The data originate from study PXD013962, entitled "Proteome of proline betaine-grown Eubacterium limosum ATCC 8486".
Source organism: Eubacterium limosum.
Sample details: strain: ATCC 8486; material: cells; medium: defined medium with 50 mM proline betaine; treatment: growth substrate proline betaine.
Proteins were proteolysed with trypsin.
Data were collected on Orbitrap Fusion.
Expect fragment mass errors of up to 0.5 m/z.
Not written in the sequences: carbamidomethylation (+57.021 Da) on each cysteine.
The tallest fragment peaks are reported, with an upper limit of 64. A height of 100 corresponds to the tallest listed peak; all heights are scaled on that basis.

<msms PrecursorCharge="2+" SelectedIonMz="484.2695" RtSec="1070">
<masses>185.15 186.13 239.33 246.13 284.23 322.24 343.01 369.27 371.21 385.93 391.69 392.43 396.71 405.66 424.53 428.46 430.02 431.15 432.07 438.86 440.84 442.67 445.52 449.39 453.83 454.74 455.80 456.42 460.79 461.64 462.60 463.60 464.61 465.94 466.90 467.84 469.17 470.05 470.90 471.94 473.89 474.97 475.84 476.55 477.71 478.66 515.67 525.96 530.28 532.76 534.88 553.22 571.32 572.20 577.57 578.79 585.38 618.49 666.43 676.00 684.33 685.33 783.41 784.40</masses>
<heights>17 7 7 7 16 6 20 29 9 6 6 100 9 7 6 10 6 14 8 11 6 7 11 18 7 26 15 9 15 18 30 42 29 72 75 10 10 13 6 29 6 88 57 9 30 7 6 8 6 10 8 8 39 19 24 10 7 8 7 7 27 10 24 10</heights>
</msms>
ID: AIVISDHGR 90%
PTMs: none
Molecular formula: C41H70N14O13
Bond coverage: 4 of 8
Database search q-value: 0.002
Measured neutral mass: 966.524 Da
Peak identities: 185.15: b2 | 284.23: b3 | 369.27: y3 | 392.43: y7 2+ | 474.97: prec-H2O 2+ | 553.22: y5-H2O | 571.32: y5 | 572.20: y5 isotope | 666.43: y6-H2O | 684.33: y6 | 685.33: y6 isotope | 783.41: y7 | 784.40: y7 isotope